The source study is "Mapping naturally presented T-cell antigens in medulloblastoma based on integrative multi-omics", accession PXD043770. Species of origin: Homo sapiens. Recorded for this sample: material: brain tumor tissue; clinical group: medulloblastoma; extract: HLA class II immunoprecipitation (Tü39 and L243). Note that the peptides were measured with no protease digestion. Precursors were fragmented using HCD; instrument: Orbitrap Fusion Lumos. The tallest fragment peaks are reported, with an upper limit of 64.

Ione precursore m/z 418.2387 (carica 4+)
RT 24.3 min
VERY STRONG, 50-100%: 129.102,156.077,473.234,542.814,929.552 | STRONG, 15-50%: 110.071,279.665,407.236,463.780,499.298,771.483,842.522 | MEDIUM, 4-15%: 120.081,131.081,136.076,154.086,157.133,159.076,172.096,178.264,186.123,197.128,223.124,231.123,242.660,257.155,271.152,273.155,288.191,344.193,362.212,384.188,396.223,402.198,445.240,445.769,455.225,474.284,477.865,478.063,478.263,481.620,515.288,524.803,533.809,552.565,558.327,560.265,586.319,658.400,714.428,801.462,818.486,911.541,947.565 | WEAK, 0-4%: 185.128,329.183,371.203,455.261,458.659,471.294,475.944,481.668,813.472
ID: SGKEAISALSRAKSKH
Chance of being right: 99%
Theoretical neutral mass: 1668.9271 Da
Precursor mass error: -0.9 ppm
Matched intensity: 55%
Measured neutral mass: 1668.926 Da
Order not shown by the fragments: S1-K3, S7-A8, S10-A12, S14-K15
Explained peaks: 156.077 y1; 371.203 y3; 499.298 y4; 813.472 y7; 407.236 y7²⁺; 463.780 y8²⁺; 542.814 y10²⁺; 362.212 y10³⁺; 273.155 b3; 402.198 b4; 473.234 b5; 586.319 b6; 533.809 y10-H2O²⁺; 384.188 b4-H2O; 455.225 b5-H2O; 445.240 a5; 558.327 a6; 131.081 internal SA-CO; 157.133 internal AI-CO; 159.076 internal SA; 185.128 internal AI; 186.123 internal GK; 329.183 internal KEA; 110.071 immonium H